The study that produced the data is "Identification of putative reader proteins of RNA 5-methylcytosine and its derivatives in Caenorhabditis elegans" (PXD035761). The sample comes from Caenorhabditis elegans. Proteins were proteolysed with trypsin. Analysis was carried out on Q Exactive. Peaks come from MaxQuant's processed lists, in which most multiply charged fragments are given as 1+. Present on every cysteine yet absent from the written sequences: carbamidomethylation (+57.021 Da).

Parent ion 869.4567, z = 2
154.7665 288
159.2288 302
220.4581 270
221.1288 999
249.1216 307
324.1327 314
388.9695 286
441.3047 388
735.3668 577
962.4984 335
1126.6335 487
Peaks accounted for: a2+ 221.1288, b2+ 249.1216, int. LTIL 441.3047, y6+ 735.3668, y8+ 962.4984
Plausible peptides:
1. TFAELTILNPEQAYK - 60%